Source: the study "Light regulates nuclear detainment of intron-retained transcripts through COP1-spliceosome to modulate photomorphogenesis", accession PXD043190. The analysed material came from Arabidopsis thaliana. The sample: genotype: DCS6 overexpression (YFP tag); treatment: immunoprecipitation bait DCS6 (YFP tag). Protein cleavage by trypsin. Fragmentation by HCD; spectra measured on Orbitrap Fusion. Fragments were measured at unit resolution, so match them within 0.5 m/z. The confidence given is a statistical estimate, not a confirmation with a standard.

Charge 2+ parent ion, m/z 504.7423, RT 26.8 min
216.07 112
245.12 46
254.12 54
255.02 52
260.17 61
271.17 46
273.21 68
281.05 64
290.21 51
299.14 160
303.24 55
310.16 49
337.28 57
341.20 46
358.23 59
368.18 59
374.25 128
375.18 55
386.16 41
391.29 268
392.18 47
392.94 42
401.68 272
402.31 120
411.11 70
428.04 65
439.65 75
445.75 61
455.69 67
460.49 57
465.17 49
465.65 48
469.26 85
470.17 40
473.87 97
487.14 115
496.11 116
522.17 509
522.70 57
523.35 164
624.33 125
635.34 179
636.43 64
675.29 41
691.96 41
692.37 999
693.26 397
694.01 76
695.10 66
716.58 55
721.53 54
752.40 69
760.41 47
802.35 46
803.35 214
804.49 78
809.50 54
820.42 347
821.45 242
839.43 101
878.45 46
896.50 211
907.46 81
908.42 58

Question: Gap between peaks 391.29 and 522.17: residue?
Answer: Gap of 130.88 observed, consistent with residue mass 131.04 for methionine (M).

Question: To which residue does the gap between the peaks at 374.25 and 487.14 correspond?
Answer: Observed difference: 112.89. Matching residue: leucine or isoleucine (L/I). Residue mass: 113.08.

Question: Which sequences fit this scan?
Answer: TSQGIMTDR, 99%

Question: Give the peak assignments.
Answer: 273.21 y2-NH3; 290.21 y2; 299.14 b3-H2O; 374.25 b4; 391.29 y3; 392.18 y3 M+1; 401.68 y7-H2O++; 469.26 b5-H2O; 487.14 b5; 522.17 y4; 635.34 y5; 636.43 y5 M+1; 675.29 y6-NH3; 692.37 y6; 693.26 y6 M+1; 802.35 y7-H2O; 803.35 y7-NH3; 804.49 y7-NH3 M+1; 820.42 y7; 907.46 y8; 908.42 y8 M+1

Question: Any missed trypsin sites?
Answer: None.

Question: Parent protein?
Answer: Small ribosomal subunit protein uS8c (rps8, P56801), residues 110 to 118.

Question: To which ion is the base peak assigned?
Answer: m/z 692.37 is y6: the last 6 residues (GIMTDR), charge 1+.